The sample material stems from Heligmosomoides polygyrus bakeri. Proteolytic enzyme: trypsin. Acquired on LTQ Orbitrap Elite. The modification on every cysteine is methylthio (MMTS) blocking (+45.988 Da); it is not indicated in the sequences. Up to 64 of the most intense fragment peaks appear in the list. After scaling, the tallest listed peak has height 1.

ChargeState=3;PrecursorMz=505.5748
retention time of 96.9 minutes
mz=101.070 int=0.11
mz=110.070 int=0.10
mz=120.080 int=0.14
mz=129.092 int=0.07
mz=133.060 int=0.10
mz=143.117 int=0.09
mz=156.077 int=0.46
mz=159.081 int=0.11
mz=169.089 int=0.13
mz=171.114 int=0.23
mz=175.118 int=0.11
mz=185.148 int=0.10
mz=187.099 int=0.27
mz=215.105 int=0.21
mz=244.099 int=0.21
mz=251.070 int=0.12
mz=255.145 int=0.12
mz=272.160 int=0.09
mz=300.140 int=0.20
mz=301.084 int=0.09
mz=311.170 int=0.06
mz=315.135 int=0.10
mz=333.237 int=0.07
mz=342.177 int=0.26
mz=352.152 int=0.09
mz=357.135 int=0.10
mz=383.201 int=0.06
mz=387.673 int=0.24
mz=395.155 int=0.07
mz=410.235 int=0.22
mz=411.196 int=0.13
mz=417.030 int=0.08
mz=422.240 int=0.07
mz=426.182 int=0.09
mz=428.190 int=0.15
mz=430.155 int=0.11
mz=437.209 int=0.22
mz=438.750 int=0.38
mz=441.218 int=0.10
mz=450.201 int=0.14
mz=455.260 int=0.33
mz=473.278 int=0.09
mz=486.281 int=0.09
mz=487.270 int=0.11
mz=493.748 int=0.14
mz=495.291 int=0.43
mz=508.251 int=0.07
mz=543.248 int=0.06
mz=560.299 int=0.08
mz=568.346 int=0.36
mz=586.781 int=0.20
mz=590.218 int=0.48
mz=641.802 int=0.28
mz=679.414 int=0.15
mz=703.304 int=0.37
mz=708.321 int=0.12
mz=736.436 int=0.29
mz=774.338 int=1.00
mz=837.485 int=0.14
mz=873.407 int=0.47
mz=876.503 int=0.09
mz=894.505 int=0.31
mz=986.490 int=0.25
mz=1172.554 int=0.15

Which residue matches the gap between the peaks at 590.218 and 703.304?
Observed difference: 113.086. Matching residue: leucine or isoleucine (L/I). Residue mass: 113.084.

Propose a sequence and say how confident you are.
VDQGELVAICHER
Reliability: very high, 99%
Next best: none

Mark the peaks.
175.118: y1
441.218: y3
590.218: y4
703.304: y5
352.152: y5++
774.338: y6
387.673: y6++
873.407: y7
437.209: y7++
986.490: y8
493.748: y8++
1172.554: y10
586.781: y10++
708.321: y12++
215.105: b2
641.802: y11-H2O++
430.155: DQGE internal
101.070: imm(Q)
110.070: imm(H)

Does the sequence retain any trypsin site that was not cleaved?
No missed cleavages.

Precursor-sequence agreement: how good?
Computed m/z 505.5745, giving +0.6 ppm error.